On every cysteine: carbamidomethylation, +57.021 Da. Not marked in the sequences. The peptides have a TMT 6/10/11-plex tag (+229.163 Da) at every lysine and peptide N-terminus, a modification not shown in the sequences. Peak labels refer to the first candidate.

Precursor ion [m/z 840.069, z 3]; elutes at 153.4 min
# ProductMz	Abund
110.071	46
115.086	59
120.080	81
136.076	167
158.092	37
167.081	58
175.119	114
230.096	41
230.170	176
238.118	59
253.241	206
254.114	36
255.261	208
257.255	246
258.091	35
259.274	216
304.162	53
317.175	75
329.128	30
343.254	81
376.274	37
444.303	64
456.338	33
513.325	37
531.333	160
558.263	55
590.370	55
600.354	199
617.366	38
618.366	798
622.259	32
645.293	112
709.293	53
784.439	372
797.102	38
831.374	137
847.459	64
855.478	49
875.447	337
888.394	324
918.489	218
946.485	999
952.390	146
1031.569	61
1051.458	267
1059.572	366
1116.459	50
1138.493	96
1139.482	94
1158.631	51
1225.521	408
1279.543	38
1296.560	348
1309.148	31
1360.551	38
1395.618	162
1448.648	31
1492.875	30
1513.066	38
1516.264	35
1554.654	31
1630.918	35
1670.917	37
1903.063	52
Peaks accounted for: 175.119 is y1 +R, 304.162 is y2 +E, 622.259 is y5 +GNM[Oxidation], 709.293 is y6 +S, 952.390 is y8 +GW, 1360.551 is y12, 343.254 is b1 +L, 444.303 is b2 +T, 531.333 is b3 +S, 618.366 is b4 +S, 875.447 is b6 +PC, 946.485 is b7 +A, 1059.572 is b8 +L, 1158.631 is b9 +V, 158.092 is y1-17, 558.263 is y5-64, 645.293 is y6-64, 831.374 is y7-64, 888.394 is y8-64, 1051.458 is y9-64, 1138.493 is y10-64, 1225.521 is y11-64, 1296.560 is y12-64, 1395.618 is y13-64, 513.325 is b3-18, 600.354 is b4-18, 590.370 is a4, 847.459 is a6, 918.489 is a7, 1031.569 is a8, 230.096 is int PC-28, 258.091 is int PC, 329.128 is int PCA, 136.076 is immonium Y, 230.170 is intact tag
Likeliest peptide: LTSSPCALVASSYGWSGNM[Oxidation]ER, 99%
Formula: C104[13C]4H169N28[15N]O36S2
Theoretical neutral mass: 2517.1831 Da
Bonds covered: 13 of 20
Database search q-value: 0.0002
Measured neutral mass: 2517.185 Da

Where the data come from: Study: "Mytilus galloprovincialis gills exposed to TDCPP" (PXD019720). The sample material stems from Mytilus galloprovincialis. Conditions of this sample: run type: fraction series; material: gills; mixed conditions: control, solvent control (acetone) and TDCPP 10 µg/L at 7 and 28 days; extract: high pH reversed-phase peptide fraction; fraction: fraction 7. Peptides were produced with trypsin as the protease. Mass spectrometer: LTQ Orbitrap Elite.